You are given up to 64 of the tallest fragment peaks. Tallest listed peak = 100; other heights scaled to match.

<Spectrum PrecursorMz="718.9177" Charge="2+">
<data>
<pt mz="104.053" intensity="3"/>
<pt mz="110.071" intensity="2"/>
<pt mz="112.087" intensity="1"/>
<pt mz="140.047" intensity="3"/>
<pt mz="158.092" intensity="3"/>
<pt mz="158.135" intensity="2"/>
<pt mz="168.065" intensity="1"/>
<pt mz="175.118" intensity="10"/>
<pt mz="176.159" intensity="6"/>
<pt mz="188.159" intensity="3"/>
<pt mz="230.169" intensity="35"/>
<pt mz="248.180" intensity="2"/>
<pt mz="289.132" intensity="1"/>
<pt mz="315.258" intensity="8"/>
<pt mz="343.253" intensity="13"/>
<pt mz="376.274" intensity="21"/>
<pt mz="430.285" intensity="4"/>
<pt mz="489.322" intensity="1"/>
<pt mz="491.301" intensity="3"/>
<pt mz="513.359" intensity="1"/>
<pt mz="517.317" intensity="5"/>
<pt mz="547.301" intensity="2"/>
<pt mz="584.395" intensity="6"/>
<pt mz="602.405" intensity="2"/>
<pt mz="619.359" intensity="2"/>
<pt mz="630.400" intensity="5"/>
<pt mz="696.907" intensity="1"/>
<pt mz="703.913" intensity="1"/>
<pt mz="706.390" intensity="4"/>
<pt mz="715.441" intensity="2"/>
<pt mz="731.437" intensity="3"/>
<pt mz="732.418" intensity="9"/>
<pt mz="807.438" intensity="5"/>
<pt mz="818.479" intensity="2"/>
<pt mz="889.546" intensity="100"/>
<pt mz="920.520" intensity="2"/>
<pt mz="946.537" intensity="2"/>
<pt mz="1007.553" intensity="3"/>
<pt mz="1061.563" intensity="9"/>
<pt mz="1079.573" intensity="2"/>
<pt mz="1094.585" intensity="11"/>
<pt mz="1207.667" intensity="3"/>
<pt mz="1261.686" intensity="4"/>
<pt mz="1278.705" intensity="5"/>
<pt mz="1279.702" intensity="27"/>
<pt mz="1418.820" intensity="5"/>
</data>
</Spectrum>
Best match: [TMT6plex]-ISSLTSQDK[TMT6plex]
Reliability: 99%
Other candidates: -
Elemental formula: C56[13C]8H111N13[15N]2O21
Precursor mass error: -5.5 ppm
Bonds covered: 8 of 8
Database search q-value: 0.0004
Organism: Nematostella vectensis
Order not shown by the fragments: none
Annotated peaks:
mz,ion
230.169,cleaved tag
376.274,y(1)
343.253,b(1)
1094.585,y(8)
1061.563,b(8)
315.258,a(1)
807.438,y(5)
630.400,b(4)
517.317,b(3)
430.285,b(2)
706.390,y(4)
1007.553,y(7)
491.301,y(2)
619.359,y(3)
602.405,a(4)
920.520,y(6)
946.537,b(7)
818.479,b(6)
489.322,a(3)

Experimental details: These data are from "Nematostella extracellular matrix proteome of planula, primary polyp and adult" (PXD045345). Organism of origin: Nematostella vectensis. Recorded for this sample: material: decellularized mesoglea (extracellular matrix). Digestion enzyme: trypsin. Instrument | Q Exactive.